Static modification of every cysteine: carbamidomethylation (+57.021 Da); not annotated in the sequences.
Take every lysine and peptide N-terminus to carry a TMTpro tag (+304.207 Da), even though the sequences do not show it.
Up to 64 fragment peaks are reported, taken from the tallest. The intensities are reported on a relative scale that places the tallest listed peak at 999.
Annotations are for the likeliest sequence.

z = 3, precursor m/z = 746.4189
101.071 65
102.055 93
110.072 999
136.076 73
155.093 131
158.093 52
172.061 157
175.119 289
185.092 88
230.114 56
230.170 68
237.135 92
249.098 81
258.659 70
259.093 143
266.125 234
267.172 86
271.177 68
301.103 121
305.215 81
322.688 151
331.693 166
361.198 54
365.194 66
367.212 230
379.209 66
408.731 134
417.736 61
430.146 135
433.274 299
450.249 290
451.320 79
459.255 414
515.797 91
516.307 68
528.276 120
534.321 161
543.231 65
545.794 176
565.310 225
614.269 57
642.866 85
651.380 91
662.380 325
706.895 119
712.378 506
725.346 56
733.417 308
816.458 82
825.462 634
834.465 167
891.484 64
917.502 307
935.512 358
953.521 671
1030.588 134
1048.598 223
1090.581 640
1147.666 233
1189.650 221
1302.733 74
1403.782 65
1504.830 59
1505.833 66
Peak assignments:
- 101.071: Imm-Q
- 110.072: Imm-H
- 136.076: Imm-Y
- 158.093: y1-NH3
- 175.119: y1
- 230.114: internal TQ
- 237.135: internal VH
- 266.125: internal HQ
- 271.177: y2-NH3
- 305.215: whole tag
- 365.194: internal VHQ
- 379.209: internal HQI
- 433.274: b1
- 516.307: b2-H2O
- 534.321: b2
- 545.794: y9++
- 565.310: y5
- 642.866: b9++
- 662.380: b3
- 706.895: b10++
- 712.378: y6
- 733.417: b4
- 816.458: b5-H2O
- 825.462: y7
- 834.465: b5
- 917.502: b6-H2O
- 935.512: b6
- 953.521: y8
- 1030.588: b7-H2O
- 1048.598: b7
- 1090.581: y9
- 1147.666: b8
- 1189.650: y10
- 1302.733: y11
- 1403.782: y12
- 1504.830: y13
- 1505.833: y13 M+1
Likeliest peptide: QTQATTLVHQIFGGYLR
Reliability: secure, 99%
Elemental formula: C95[13C]7H162N26[15N]2O28
Calculated monoisotopic mass: 2236.2289 Da
Intensity explained: 72%
Backbone bonds with an ion: 13 of 16
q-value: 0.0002

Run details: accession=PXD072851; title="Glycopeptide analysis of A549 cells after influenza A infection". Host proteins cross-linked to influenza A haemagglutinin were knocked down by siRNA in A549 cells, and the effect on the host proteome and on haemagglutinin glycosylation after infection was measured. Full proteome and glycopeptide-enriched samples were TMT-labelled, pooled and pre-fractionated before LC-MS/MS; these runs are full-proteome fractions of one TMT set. Experimental condition: organism: Homo sapiens; influenza A virus; strain: A549; material: cells; fraction: F13. The protease here was trypsin. Precursors were fragmented using HCD.